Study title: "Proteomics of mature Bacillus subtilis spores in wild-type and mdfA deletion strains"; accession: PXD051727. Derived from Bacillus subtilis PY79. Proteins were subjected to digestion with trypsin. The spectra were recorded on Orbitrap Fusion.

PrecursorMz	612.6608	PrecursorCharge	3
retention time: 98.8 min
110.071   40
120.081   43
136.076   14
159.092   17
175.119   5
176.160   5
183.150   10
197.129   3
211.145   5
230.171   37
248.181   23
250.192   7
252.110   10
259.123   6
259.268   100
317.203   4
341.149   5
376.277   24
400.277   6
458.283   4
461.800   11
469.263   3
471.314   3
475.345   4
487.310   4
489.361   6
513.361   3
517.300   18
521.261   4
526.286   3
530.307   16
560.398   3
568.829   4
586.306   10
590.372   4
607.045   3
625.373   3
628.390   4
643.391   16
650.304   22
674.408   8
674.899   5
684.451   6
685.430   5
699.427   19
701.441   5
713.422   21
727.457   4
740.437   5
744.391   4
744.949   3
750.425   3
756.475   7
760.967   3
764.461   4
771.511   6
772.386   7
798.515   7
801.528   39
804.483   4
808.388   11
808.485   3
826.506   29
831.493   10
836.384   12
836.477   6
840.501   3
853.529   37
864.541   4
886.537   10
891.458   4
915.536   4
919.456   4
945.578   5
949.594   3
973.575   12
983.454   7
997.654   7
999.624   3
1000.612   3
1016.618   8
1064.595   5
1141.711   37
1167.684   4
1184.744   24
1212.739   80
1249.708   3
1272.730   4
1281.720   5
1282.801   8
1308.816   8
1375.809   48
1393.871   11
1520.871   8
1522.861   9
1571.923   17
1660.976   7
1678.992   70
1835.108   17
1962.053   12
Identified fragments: Imm-F 120.081, Imm-W 159.092, y1+ 175.119, intact tag 230.171, b1+ 317.203, b3+ 521.261, y5+ 530.307, b4-CH4SO+ 586.306, y6+ 643.391, b4+ 650.304, y7+ 756.475, b5-CH4SO+ 772.386, a5+ 808.388, b5+ 836.384, y8+ 853.529, b6-CH4SO+ 919.456, b6+ 983.454
Peptide call: [TMT6plex]-SGM[Oxidation]EWFPLLGLANR (prob. 0.99)
Mods: a TMT 6/10/11-plex tag on the N-terminus and oxidation on M3
Elemental formula: C81[13C]4H131N20[15N]O22S
Precursor error: +0.2 ppm
Explained intensity: 21%
Backbone bonds with an ion: 9 of 13
Neutral mass: 1834.961 Da
Residues whose order the peaks leave open: G2-M3, G10-N13